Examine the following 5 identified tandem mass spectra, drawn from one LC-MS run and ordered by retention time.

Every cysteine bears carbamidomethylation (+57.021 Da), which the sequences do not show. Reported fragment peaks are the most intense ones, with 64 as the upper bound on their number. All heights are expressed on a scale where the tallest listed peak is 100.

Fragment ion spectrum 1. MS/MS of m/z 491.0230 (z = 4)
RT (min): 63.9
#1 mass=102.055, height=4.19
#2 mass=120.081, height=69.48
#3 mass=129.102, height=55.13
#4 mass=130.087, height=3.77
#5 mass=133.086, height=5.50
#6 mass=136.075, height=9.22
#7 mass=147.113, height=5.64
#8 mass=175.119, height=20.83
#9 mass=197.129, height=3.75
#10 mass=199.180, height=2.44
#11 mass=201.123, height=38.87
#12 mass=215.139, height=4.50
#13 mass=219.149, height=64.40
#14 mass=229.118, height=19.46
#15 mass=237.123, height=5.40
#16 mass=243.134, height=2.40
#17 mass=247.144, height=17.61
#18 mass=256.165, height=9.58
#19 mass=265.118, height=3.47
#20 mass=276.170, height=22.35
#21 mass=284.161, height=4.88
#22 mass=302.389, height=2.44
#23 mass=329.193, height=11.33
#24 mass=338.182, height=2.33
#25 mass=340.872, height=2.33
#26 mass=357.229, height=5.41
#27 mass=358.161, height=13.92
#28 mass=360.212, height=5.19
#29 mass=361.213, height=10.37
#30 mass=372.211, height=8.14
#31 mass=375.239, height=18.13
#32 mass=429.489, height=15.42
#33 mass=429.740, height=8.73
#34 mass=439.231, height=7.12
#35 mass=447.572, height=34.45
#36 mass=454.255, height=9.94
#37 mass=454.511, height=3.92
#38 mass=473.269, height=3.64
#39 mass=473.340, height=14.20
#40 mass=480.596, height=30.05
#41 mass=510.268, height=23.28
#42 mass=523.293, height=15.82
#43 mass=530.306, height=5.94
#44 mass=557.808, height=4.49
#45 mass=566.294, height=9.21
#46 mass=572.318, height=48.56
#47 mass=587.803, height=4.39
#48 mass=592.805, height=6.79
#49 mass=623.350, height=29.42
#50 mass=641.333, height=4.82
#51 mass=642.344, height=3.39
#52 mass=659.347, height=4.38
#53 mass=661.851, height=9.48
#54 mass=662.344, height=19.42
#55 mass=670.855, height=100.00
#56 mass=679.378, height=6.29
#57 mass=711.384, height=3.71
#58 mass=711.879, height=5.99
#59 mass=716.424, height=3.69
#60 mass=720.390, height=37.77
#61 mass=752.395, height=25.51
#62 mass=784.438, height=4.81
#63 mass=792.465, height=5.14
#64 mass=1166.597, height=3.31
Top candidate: FVFKVPEEERLQQRR
Reliability: 0.99
Formula: C88H141N27O24 | Precursor error: -0.7 ppm | From protein: Serine/threonine-protein kinase MRCK beta (CDC42BPB, Q9Y5S2) | Protein positions: 1556-1570
Assigned peaks:
#1 mass=102.055, height=4.19 <immonium E>
#2 mass=120.081, height=69.48 <immonium F>
#3 mass=129.102, height=55.13 <none>
#4 mass=130.087, height=3.77 <none>
#5 mass=133.086, height=5.50 <none>
#6 mass=136.075, height=9.22 <none>
#7 mass=147.113, height=5.64 <none>
#8 mass=175.119, height=20.83 <y1>
#9 mass=197.129, height=3.75 <int(VP)>
#10 mass=199.180, height=2.44 <none>
#11 mass=201.123, height=38.87 <none>
#12 mass=215.139, height=4.50 <none>
#13 mass=219.149, height=64.40 <a2>
#14 mass=229.118, height=19.46 <none>
#15 mass=237.123, height=5.40 <none>
#16 mass=243.134, height=2.40 <none>
#17 mass=247.144, height=17.61 <b2>
#18 mass=256.165, height=9.58 <none>
#19 mass=265.118, height=3.47 <none>
#20 mass=276.170, height=22.35 <int(FK)>
#21 mass=284.161, height=4.88 <none>
#22 mass=302.389, height=2.44 <none>
#23 mass=329.193, height=11.33 <y7 3+>
#24 mass=338.182, height=2.33 <none>
#25 mass=340.872, height=2.33 <none>
#26 mass=357.229, height=5.41 <none>
#27 mass=358.161, height=13.92 <none>
#28 mass=360.212, height=5.19 <none>
#29 mass=361.213, height=10.37 <none>
#30 mass=372.211, height=8.14 <y8 3+>
#31 mass=375.239, height=18.13 <int(VFK)>
#32 mass=429.489, height=15.42 <y13 4+>
#33 mass=429.740, height=8.73 <y13 4+ isotope>
#34 mass=439.231, height=7.12 <none>
#35 mass=447.572, height=34.45 <y10 3+>
#36 mass=454.255, height=9.94 <y14 4+>
#37 mass=454.511, height=3.92 <none>
#38 mass=473.269, height=3.64 <none>
#39 mass=473.340, height=14.20 <none>
#40 mass=480.596, height=30.05 <y11 3+>
#41 mass=510.268, height=23.28 <none>
#42 mass=523.293, height=15.82 <y12 3+>
#43 mass=530.306, height=5.94 <none>
#44 mass=557.808, height=4.49 <y8 2+>
#45 mass=566.294, height=9.21 <none>
#46 mass=572.318, height=48.56 <y13 3+>
#47 mass=587.803, height=4.39 <none>
#48 mass=592.805, height=6.79 <none>
#49 mass=623.350, height=29.42 <none>
#50 mass=641.333, height=4.82 <none>
#51 mass=642.344, height=3.39 <none>
#52 mass=659.347, height=4.38 <none>
#53 mass=661.851, height=9.48 <y10-H2O 2+>
#54 mass=662.344, height=19.42 <y10-NH3 2+>
#55 mass=670.855, height=100.00 <y10 2+>
#56 mass=679.378, height=6.29 <none>
#57 mass=711.384, height=3.71 <y11-H2O 2+>
#58 mass=711.879, height=5.99 <y11-NH3 2+>
#59 mass=716.424, height=3.69 <none>
#60 mass=720.390, height=37.77 <y11 2+>
#61 mass=752.395, height=25.51 <none>
#62 mass=784.438, height=4.81 <y12 2+>
#63 mass=792.465, height=5.14 <none>
#64 mass=1166.597, height=3.31 <none>

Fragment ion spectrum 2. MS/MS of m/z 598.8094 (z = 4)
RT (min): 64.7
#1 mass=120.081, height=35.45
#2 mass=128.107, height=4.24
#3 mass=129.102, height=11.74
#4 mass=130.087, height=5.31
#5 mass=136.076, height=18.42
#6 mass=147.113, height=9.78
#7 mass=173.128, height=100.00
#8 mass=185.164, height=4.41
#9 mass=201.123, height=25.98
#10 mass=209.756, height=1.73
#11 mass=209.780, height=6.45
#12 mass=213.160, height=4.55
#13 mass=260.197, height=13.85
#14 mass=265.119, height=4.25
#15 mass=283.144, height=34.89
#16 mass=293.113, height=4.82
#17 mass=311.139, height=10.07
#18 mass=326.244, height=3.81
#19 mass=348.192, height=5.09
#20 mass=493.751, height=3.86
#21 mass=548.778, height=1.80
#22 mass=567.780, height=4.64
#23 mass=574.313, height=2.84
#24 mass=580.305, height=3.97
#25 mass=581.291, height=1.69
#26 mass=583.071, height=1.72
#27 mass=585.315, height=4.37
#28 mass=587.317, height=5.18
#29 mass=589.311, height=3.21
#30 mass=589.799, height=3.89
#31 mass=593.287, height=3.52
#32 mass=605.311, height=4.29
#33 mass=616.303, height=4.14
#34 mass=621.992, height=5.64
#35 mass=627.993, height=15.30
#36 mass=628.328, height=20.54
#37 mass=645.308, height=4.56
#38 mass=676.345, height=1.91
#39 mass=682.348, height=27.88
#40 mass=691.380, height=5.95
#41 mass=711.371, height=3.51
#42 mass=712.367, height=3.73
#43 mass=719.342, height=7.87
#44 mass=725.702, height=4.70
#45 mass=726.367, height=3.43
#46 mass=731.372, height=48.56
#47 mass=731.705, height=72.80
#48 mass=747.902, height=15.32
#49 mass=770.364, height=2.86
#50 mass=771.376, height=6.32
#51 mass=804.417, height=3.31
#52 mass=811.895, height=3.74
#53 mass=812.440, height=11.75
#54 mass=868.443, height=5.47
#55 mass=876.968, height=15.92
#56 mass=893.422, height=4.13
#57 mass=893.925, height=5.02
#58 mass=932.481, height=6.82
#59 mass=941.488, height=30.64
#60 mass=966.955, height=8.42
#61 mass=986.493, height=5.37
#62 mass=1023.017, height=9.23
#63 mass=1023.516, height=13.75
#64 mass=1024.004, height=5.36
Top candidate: SIFYEEELSKREGIHANEIK
Reliability: 0.99
Formula: C106H166N28O35 | Precursor error: +0.6 ppm | From protein: Serine/threonine-protein kinase MRCK alpha (CDC42BPA, Q5VT25) | Protein positions: 697-716
Assigned peaks:
#1 mass=120.081, height=35.45 <immonium F>
#2 mass=128.107, height=4.24 <none>
#3 mass=129.102, height=11.74 <y1-H2O>
#4 mass=130.087, height=5.31 <y1-NH3>
#5 mass=136.076, height=18.42 <immonium Y>
#6 mass=147.113, height=9.78 <y1>
#7 mass=173.128, height=100.00 <a2>
#8 mass=185.164, height=4.41 <none>
#9 mass=201.123, height=25.98 <b2>
#10 mass=209.756, height=1.73 <none>
#11 mass=209.780, height=6.45 <none>
#12 mass=213.160, height=4.55 <none>
#13 mass=260.197, height=13.85 <y2>
#14 mass=265.119, height=4.25 <int(YE-CO)>
#15 mass=283.144, height=34.89 <int(FY-CO)>
#16 mass=293.113, height=4.82 <int(YE)>
#17 mass=311.139, height=10.07 <int(FY)>
#18 mass=326.244, height=3.81 <none>
#19 mass=348.192, height=5.09 <b3>
#20 mass=493.751, height=3.86 <none>
#21 mass=548.778, height=1.80 <y18 4+>
#22 mass=567.780, height=4.64 <none>
#23 mass=574.313, height=2.84 <none>
#24 mass=580.305, height=3.97 <none>
#25 mass=581.291, height=1.69 <none>
#26 mass=583.071, height=1.72 <none>
#27 mass=585.315, height=4.37 <none>
#28 mass=587.317, height=5.18 <none>
#29 mass=589.311, height=3.21 <none>
#30 mass=589.799, height=3.89 <none>
#31 mass=593.287, height=3.52 <none>
#32 mass=605.311, height=4.29 <none>
#33 mass=616.303, height=4.14 <none>
#34 mass=621.992, height=5.64 <none>
#35 mass=627.993, height=15.30 <y16 3+>
#36 mass=628.328, height=20.54 <y16 3+ isotope>
#37 mass=645.308, height=4.56 <none>
#38 mass=676.345, height=1.91 <none>
#39 mass=682.348, height=27.88 <y17 3+>
#40 mass=691.380, height=5.95 <y12 2+>
#41 mass=711.371, height=3.51 <y6>
#42 mass=712.367, height=3.73 <none>
#43 mass=719.342, height=7.87 <none>
#44 mass=725.702, height=4.70 <none>
#45 mass=726.367, height=3.43 <none>
#46 mass=731.372, height=48.56 <y18 3+>
#47 mass=731.705, height=72.80 <y18 3+ isotope>
#48 mass=747.902, height=15.32 <none>
#49 mass=770.364, height=2.86 <none>
#50 mass=771.376, height=6.32 <none>
#51 mass=804.417, height=3.31 <none>
#52 mass=811.895, height=3.74 <none>
#53 mass=812.440, height=11.75 <y14 2+>
#54 mass=868.443, height=5.47 <y15-NH3 2+>
#55 mass=876.968, height=15.92 <y15 2+>
#56 mass=893.422, height=4.13 <none>
#57 mass=893.925, height=5.02 <none>
#58 mass=932.481, height=6.82 <y16-H2O 2+>
#59 mass=941.488, height=30.64 <y16 2+>
#60 mass=966.955, height=8.42 <none>
#61 mass=986.493, height=5.37 <none>
#62 mass=1023.017, height=9.23 <y17 2+>
#63 mass=1023.516, height=13.75 <y17 2+ isotope>
#64 mass=1024.004, height=5.36 <none>

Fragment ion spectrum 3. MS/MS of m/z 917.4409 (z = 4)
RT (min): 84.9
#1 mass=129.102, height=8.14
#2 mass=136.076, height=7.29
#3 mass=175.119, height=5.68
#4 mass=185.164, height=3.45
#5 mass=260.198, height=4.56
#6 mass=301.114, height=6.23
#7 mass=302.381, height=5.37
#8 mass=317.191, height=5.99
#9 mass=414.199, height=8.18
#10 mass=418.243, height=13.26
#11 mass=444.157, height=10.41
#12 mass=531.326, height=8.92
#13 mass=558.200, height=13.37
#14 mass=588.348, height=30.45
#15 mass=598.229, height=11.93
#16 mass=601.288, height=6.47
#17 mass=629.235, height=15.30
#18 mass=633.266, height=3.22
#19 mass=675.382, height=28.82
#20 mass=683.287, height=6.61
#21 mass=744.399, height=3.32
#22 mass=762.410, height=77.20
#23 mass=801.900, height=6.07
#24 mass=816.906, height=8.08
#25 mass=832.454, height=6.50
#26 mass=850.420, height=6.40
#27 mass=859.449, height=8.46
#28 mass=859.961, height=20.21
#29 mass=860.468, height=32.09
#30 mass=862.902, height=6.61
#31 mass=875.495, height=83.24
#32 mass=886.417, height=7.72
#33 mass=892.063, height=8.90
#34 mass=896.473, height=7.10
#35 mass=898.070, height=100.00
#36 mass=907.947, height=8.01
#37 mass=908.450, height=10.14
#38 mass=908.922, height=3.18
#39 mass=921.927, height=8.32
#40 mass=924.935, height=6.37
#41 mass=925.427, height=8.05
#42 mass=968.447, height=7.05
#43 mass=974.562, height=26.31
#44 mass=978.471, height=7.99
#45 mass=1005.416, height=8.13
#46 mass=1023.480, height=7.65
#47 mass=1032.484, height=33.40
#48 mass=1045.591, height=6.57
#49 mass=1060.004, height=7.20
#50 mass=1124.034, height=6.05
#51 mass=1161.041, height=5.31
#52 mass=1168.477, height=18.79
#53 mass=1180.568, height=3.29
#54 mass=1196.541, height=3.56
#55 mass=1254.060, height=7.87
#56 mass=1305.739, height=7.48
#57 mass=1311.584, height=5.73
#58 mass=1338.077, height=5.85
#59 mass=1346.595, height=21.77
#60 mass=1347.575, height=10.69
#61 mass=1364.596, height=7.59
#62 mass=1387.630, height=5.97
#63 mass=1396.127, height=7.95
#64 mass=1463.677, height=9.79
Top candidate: EAMEHPYFYPVVKEQSQPCADNAVLSSGLTAAR at M+1
Reliability: 0.90
Formula: C160H245N43O52S2 | From protein: Casein kinase II subunit alpha' (CSNK2A2, P19784) | Protein positions: 318-350
Assigned peaks:
#1 mass=129.102, height=8.14 <none>
#2 mass=136.076, height=7.29 <immonium Y>
#3 mass=175.119, height=5.68 <y1>
#4 mass=185.164, height=3.45 <none>
#5 mass=260.198, height=4.56 <none>
#6 mass=301.114, height=6.23 <int(ADN)>
#7 mass=302.381, height=5.37 <none>
#8 mass=317.191, height=5.99 <y3>
#9 mass=414.199, height=8.18 <none>
#10 mass=418.243, height=13.26 <y4>
#11 mass=444.157, height=10.41 <int(PCAD)>
#12 mass=531.326, height=8.92 <y5>
#13 mass=558.200, height=13.37 <int(PCADN)>
#14 mass=588.348, height=30.45 <y6>
#15 mass=598.229, height=11.93 <b5>
#16 mass=601.288, height=6.47 <none>
#17 mass=629.235, height=15.30 <int(PCADNA)>
#18 mass=633.266, height=3.22 <b10 2+>
#19 mass=675.382, height=28.82 <y7>
#20 mass=683.287, height=6.61 <none>
#21 mass=744.399, height=3.32 <y8-H2O>
#22 mass=762.410, height=77.20 <y8>
#23 mass=801.900, height=6.07 <y16 2+>
#24 mass=816.906, height=8.08 <none>
#25 mass=832.454, height=6.50 <none>
#26 mass=850.420, height=6.40 <none>
#27 mass=859.449, height=8.46 <none>
#28 mass=859.961, height=20.21 <none>
#29 mass=860.468, height=32.09 <none>
#30 mass=862.902, height=6.61 <none>
#31 mass=875.495, height=83.24 <y9>
#32 mass=886.417, height=7.72 <none>
#33 mass=892.063, height=8.90 <none>
#34 mass=896.473, height=7.10 <none>
#35 mass=898.070, height=100.00 <b23 3+>
#36 mass=907.947, height=8.01 <none>
#37 mass=908.450, height=10.14 <none>
#38 mass=908.922, height=3.18 <none>
#39 mass=921.927, height=8.32 <none>
#40 mass=924.935, height=6.37 <b15 2+>
#41 mass=925.427, height=8.05 <none>
#42 mass=968.447, height=7.05 <b16 2+>
#43 mass=974.562, height=26.31 <y10>
#44 mass=978.471, height=7.99 <none>
#45 mass=1005.416, height=8.13 <b8>
#46 mass=1023.480, height=7.65 <b17-H2O 2+>
#47 mass=1032.484, height=33.40 <b17 2+>
#48 mass=1045.591, height=6.57 <y11>
#49 mass=1060.004, height=7.20 <none>
#50 mass=1124.034, height=6.05 <none>
#51 mass=1161.041, height=5.31 <none>
#52 mass=1168.477, height=18.79 <b9>
#53 mass=1180.568, height=3.29 <none>
#54 mass=1196.541, height=3.56 <b20 2+>
#55 mass=1254.060, height=7.87 <b21 2+>
#56 mass=1305.739, height=7.48 <none>
#57 mass=1311.584, height=5.73 <none>
#58 mass=1338.077, height=5.85 <b23-NH3 2+>
#59 mass=1346.595, height=21.77 <b23 2+>
#60 mass=1347.575, height=10.69 <none>
#61 mass=1364.596, height=7.59 <b11>
#62 mass=1387.630, height=5.97 <b24-NH3 2+>
#63 mass=1396.127, height=7.95 <b24 2+>
#64 mass=1463.677, height=9.79 <b12>

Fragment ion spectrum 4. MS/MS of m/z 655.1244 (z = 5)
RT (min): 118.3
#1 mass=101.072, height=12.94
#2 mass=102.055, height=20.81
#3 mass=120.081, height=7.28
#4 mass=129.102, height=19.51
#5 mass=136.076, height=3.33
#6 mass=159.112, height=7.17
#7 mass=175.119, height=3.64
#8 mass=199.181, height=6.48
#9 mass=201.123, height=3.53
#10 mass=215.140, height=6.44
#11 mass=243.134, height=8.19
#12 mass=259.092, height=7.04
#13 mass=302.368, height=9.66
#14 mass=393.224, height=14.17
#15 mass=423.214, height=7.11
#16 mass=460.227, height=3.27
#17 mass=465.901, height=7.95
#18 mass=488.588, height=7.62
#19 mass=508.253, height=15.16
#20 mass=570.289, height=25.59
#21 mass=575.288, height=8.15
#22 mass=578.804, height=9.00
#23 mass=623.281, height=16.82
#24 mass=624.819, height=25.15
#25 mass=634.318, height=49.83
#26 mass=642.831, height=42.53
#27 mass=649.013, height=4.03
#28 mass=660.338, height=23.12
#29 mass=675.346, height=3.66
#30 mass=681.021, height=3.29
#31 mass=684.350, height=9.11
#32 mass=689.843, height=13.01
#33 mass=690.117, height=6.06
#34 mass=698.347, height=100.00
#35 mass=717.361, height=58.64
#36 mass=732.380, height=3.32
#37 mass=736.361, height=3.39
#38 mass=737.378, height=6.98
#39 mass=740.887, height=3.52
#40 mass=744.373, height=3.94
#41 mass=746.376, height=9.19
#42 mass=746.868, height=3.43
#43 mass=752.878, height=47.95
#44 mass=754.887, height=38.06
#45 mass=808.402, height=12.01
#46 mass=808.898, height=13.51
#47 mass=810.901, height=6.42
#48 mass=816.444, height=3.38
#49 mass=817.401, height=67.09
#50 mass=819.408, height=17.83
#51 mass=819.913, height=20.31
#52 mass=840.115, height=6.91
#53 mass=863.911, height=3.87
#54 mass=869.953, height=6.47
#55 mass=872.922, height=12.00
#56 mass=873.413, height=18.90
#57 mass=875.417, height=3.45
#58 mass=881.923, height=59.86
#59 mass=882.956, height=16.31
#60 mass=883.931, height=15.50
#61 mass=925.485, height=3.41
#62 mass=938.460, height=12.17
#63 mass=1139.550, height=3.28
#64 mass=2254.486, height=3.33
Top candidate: KQVTESSHLEQQLEEANAVRQELDDAFR at M+1
Reliability: 0.90
Formula: C137H220N42O51 | From protein: Serine/threonine-protein kinase MRCK alpha (CDC42BPA, Q5VT25) | Protein positions: 501-528
Assigned peaks:
#1 mass=101.072, height=12.94 <immonium Q>
#2 mass=102.055, height=20.81 <immonium E>
#3 mass=120.081, height=7.28 <b2-H2O 2+>
#4 mass=129.102, height=19.51 <none>
#5 mass=136.076, height=3.33 <none>
#6 mass=159.112, height=7.17 <none>
#7 mass=175.119, height=3.64 <y1>
#8 mass=199.181, height=6.48 <none>
#9 mass=201.123, height=3.53 <int(VT)>
#10 mass=215.140, height=6.44 <int(LE-CO)>
#11 mass=243.134, height=8.19 <int(LE)>
#12 mass=259.092, height=7.04 <int(EE)>
#13 mass=302.368, height=9.66 <none>
#14 mass=393.224, height=14.17 <y3>
#15 mass=423.214, height=7.11 <b11 3+>
#16 mass=460.227, height=3.27 <none>
#17 mass=465.901, height=7.95 <b12 3+>
#18 mass=488.588, height=7.62 <none>
#19 mass=508.253, height=15.16 <y4>
#20 mass=570.289, height=25.59 <b10 2+>
#21 mass=575.288, height=8.15 <y9 2+>
#22 mass=578.804, height=9.00 <none>
#23 mass=623.281, height=16.82 <y5>
#24 mass=624.819, height=25.15 <y10 2+>
#25 mass=634.318, height=49.83 <b11 2+>
#26 mass=642.831, height=42.53 <none>
#27 mass=649.013, height=4.03 <none>
#28 mass=660.338, height=23.12 <y11 2+>
#29 mass=675.346, height=3.66 <none>
#30 mass=681.021, height=3.29 <none>
#31 mass=684.350, height=9.11 <none>
#32 mass=689.843, height=13.01 <none>
#33 mass=690.117, height=6.06 <none>
#34 mass=698.347, height=100.00 <b12 2+>
#35 mass=717.361, height=58.64 <y12 2+>
#36 mass=732.380, height=3.32 <none>
#37 mass=736.361, height=3.39 <y6>
#38 mass=737.378, height=6.98 <none>
#39 mass=740.887, height=3.52 <none>
#40 mass=744.373, height=3.94 <y13-NH3 2+>
#41 mass=746.376, height=9.19 <b13-NH3 2+>
#42 mass=746.868, height=3.43 <none>
#43 mass=752.878, height=47.95 <y13 2+>
#44 mass=754.887, height=38.06 <b13 2+>
#45 mass=808.402, height=12.01 <y14-H2O 2+>
#46 mass=808.898, height=13.51 <y14-H2O 2+ isotope>
#47 mass=810.901, height=6.42 <b14-NH3 2+>
#48 mass=816.444, height=3.38 <none>
#49 mass=817.401, height=67.09 <y14 2+>
#50 mass=819.408, height=17.83 <b14 2+>
#51 mass=819.913, height=20.31 <b14 2+ isotope>
#52 mass=840.115, height=6.91 <none>
#53 mass=863.911, height=3.87 <none>
#54 mass=869.953, height=6.47 <none>
#55 mass=872.922, height=12.00 <y15-H2O 2+>
#56 mass=873.413, height=18.90 <y15-NH3 2+>
#57 mass=875.417, height=3.45 <b15-NH3 2+>
#58 mass=881.923, height=59.86 <y15 2+>
#59 mass=882.956, height=16.31 <none>
#60 mass=883.931, height=15.50 <b15 2+>
#61 mass=925.485, height=3.41 <none>
#62 mass=938.460, height=12.17 <y16 2+>
#63 mass=1139.550, height=3.28 <none>
#64 mass=2254.486, height=3.33 <none>

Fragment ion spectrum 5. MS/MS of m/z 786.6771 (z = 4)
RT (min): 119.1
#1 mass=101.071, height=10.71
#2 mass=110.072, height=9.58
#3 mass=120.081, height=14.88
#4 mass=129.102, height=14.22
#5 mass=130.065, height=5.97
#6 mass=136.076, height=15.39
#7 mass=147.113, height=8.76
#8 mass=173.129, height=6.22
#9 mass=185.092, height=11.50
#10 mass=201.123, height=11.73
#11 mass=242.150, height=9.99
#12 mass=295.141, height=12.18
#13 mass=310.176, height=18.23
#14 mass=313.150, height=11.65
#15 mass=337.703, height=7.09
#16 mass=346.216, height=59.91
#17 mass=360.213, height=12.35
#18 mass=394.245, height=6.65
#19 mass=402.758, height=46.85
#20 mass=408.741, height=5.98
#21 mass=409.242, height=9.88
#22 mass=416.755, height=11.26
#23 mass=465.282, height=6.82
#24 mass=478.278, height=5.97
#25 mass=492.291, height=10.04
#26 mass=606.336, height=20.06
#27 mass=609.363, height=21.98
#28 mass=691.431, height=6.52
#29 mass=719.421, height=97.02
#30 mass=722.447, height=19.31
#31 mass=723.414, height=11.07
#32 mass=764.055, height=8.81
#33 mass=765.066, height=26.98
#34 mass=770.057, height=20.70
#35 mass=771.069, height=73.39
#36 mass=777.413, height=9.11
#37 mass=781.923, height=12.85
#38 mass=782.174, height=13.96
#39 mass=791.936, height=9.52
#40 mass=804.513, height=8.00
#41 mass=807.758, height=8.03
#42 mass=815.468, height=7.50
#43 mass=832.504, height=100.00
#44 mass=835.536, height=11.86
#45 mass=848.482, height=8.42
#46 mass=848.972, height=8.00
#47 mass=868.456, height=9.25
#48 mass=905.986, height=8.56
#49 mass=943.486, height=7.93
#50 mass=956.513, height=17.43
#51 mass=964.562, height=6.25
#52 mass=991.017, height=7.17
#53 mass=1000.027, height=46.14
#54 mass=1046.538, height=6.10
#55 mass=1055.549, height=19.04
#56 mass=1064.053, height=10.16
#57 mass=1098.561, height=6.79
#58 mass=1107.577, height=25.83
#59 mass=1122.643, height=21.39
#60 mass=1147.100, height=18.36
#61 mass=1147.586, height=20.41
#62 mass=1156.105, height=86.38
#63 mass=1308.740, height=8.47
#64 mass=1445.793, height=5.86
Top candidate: AGLLHNILPSQSTDLHHSVGTELLSLVYK at M+1
Reliability: 0.90
Formula: C141H228N38O43 | From protein: DNA-dependent protein kinase catalytic subunit (PRKDC, P78527) | Protein positions: 1461-1489
Assigned peaks:
#1 mass=101.071, height=10.71 <a2>
#2 mass=110.072, height=9.58 <immonium H>
#3 mass=120.081, height=14.88 <none>
#4 mass=129.102, height=14.22 <y1-H2O>
#5 mass=130.065, height=5.97 <none>
#6 mass=136.076, height=15.39 <immonium Y>
#7 mass=147.113, height=8.76 <y1>
#8 mass=173.129, height=6.22 <int(LS-CO)>
#9 mass=185.092, height=11.50 <int(PS)>
#10 mass=201.123, height=11.73 <int(LS)>
#11 mass=242.150, height=9.99 <b3>
#12 mass=295.141, height=12.18 <int(PSQ-H2O)>
#13 mass=310.176, height=18.23 <y2>
#14 mass=313.150, height=11.65 <int(PSQ)>
#15 mass=337.703, height=7.09 <none>
#16 mass=346.216, height=59.91 <none>
#17 mass=360.213, height=12.35 <b7 2+>
#18 mass=394.245, height=6.65 <none>
#19 mass=402.758, height=46.85 <none>
#20 mass=408.741, height=5.98 <none>
#21 mass=409.242, height=9.88 <y3>
#22 mass=416.755, height=11.26 <b8 2+>
#23 mass=465.282, height=6.82 <b9 2+>
#24 mass=478.278, height=5.97 <int(LLHN)>
#25 mass=492.291, height=10.04 <b5>
#26 mass=606.336, height=20.06 <b6>
#27 mass=609.363, height=21.98 <y5>
#28 mass=691.431, height=6.52 <none>
#29 mass=719.421, height=97.02 <b7>
#30 mass=722.447, height=19.31 <y6>
#31 mass=723.414, height=11.07 <y13 2+>
#32 mass=764.055, height=8.81 <none>
#33 mass=765.066, height=26.98 <none>
#34 mass=770.057, height=20.70 <b22 3+>
#35 mass=771.069, height=73.39 <y21 3+>
#36 mass=777.413, height=9.11 <none>
#37 mass=781.923, height=12.85 <prec-H2O 4+>
#38 mass=782.174, height=13.96 <prec-NH3 4+>
#39 mass=791.936, height=9.52 <y14 2+>
#40 mass=804.513, height=8.00 <a8>
#41 mass=807.758, height=8.03 <b23 3+>
#42 mass=815.468, height=7.50 <b8-NH3>
#43 mass=832.504, height=100.00 <b8>
#44 mass=835.536, height=11.86 <y7>
#45 mass=848.482, height=8.42 <y15 2+>
#46 mass=848.972, height=8.00 <none>
#47 mass=868.456, height=9.25 <none>
#48 mass=905.986, height=8.56 <y16 2+>
#49 mass=943.486, height=7.93 <none>
#50 mass=956.513, height=17.43 <y17 2+>
#51 mass=964.562, height=6.25 <y8>
#52 mass=991.017, height=7.17 <y18-H2O 2+>
#53 mass=1000.027, height=46.14 <y18 2+>
#54 mass=1046.538, height=6.10 <none>
#55 mass=1055.549, height=19.04 <y19-NH3 2+>
#56 mass=1064.053, height=10.16 <y19 2+>
#57 mass=1098.561, height=6.79 <y20-H2O 2+>
#58 mass=1107.577, height=25.83 <y20 2+>
#59 mass=1122.643, height=21.39 <y10>
#60 mass=1147.100, height=18.36 <y21-H2O 2+>
#61 mass=1147.586, height=20.41 <y21-NH3 2+>
#62 mass=1156.105, height=86.38 <y21 2+>
#63 mass=1308.740, height=8.47 <y12>
#64 mass=1445.793, height=5.86 <y13>

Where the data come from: Source organism: Homo sapiens. Sample details: material: cultured breast cancer cells. Peptides were produced with trypsin as the protease. Note that fragmentation was by HCD.